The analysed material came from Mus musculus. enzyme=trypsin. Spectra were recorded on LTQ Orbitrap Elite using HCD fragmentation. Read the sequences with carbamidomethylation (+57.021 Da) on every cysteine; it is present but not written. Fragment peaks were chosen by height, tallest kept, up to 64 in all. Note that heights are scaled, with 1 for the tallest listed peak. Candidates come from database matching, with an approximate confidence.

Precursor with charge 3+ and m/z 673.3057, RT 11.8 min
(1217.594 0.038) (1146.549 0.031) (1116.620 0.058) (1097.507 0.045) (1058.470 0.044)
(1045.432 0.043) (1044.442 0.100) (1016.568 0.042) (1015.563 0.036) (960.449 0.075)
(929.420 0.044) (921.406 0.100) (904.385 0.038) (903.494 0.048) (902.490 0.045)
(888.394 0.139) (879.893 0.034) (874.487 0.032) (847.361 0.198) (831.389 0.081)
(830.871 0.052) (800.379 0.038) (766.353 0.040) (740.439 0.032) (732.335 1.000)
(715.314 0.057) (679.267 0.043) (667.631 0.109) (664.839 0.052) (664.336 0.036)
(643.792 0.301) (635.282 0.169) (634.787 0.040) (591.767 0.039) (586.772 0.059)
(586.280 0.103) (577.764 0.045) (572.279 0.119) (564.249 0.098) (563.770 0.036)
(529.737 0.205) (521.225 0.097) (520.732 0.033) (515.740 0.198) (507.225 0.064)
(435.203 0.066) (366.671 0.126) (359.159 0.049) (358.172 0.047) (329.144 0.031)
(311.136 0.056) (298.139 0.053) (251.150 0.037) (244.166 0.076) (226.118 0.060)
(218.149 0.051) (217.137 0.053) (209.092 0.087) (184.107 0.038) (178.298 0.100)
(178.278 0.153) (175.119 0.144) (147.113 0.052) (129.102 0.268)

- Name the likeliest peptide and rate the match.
  * NKDERYDHLDPAEMER (0.99)

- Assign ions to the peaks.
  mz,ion
175.119,y1
226.118,b2-17
251.150,int. HL
298.139,int. PAE
358.172,b3
366.671,y6^2
435.203,y3
520.732,b8-18^2
521.225,b8-17^2
529.737,b8^2
564.249,y4
577.764,b9-17^2
586.280,b9^2
634.787,b10-18^2
635.282,y5
643.792,b10^2
667.631,parent-17^3
715.314,y6-17
732.335,y6
766.353,y12^2
830.871,y13^2
847.361,y7
888.394,y14^2
904.385,b7-17
921.406,b7
960.449,y8
1058.470,b8
1097.507,y9

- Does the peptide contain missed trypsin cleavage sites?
  2 missed, following K2 and R5.

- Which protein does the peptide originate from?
  Heat shock 70 kDa protein 4L (Hspa4l, P48722), residues 721 to 736.

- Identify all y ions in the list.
  y1, y3, y4, y5, y6, y7, y8, y9, y12, y13 and y14.